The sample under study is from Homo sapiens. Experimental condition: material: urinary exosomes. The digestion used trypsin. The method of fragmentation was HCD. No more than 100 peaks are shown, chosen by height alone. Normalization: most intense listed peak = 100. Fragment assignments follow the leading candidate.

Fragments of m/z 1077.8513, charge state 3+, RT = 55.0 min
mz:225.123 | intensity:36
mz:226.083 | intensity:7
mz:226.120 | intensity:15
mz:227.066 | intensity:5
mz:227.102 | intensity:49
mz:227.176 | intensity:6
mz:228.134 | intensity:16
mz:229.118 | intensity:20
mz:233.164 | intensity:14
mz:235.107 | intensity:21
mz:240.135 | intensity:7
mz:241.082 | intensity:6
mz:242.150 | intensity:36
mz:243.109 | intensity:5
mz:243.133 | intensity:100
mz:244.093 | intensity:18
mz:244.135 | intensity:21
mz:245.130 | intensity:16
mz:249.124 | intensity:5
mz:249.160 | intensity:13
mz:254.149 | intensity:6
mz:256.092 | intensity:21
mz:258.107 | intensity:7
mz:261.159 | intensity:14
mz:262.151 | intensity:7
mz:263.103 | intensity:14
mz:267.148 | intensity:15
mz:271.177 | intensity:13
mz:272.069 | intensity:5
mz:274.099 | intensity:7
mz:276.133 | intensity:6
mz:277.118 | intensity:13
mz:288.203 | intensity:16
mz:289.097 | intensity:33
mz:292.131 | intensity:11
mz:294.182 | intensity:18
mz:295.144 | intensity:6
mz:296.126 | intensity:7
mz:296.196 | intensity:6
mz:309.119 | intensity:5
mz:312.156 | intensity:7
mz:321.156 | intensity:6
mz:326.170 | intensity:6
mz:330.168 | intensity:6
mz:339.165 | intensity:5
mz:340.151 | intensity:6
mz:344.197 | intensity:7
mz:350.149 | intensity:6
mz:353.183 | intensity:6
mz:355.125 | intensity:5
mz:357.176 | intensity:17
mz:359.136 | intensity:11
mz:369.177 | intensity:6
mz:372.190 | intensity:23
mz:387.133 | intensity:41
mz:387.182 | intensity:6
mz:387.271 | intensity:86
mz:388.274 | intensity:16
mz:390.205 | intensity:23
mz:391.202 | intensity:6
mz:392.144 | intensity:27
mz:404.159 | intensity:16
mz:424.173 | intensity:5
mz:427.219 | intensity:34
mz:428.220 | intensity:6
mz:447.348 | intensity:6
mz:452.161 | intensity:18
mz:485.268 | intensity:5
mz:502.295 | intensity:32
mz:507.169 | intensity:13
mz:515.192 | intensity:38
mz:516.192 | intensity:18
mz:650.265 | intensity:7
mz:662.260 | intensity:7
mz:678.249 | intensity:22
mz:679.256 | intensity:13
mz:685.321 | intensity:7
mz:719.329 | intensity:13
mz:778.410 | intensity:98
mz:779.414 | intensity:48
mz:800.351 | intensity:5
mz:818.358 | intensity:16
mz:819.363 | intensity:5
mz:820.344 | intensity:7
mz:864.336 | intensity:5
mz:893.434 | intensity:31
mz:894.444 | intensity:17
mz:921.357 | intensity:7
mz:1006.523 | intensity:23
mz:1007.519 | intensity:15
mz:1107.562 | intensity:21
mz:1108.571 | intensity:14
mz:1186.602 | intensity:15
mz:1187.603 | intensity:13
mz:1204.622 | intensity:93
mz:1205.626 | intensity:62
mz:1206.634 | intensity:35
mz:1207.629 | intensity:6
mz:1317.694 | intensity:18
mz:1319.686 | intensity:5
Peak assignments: y2 +LR 288.20; y3 +V 387.27; y4 +D 502.30; y6 +FE 778.41; y7 +D 893.43; y8 +L 1006.52; y9 +T 1107.56; y10 +P 1204.62; y11 +L 1317.69; b2 +EL 243.13; b3 +F 390.21; y2-NH3 271.18; y4-NH3 485.27; y10-H2O 1186.60; b2-H2O 225.12; b3-H2O 372.19; internal-PE 227.10; internal-LD 229.12; internal-LF-CO 233.16; internal-DF-CO 235.11; internal-LQ 242.15; internal-FP 245.13; internal-FE-CO 249.12; internal-LF 261.16; internal-DF 263.10; internal-FF-CO 267.15; internal-FE 277.12; internal-C[Carbamidomethyl]Q 289.10; internal-QY 292.13; internal-FF 295.14; internal-SEL-H2O 312.16; internal-SEL 330.17; internal-YW 350.15; internal-PEC[Carbamidomethyl] 387.13; internal-DFE 392.14; internal-PTLD 427.22; internal-C[Carbamidomethyl]QY 452.16; internal-DFED 507.17; internal-PEC[Carbamidomethyl]Q 515.19; internal-PEC[Carbamidomethyl]QYW 864.34; b2 13C 244.14; y3 13C 388.27; internal-PTLD 13C 428.22; internal-PEC[Carbamidomethyl]Q 13C 516.19; y6 13C 779.41; y7 13C 894.44; y8 13C 1007.52; y9 13C 1108.57; y10-H2O 13C 1187.60; y10 13C 1205.63; y10 13C2 1206.63; y10 13C3 1207.63
Peptide call: ELFFPEC[Carbamidomethyl]QYWGSELQLPTLDFEDVLR
Estimated confidence: 90%
Competing matches: none
Mass error: +1.6 ppm
Neutral mass: 3230.532 Da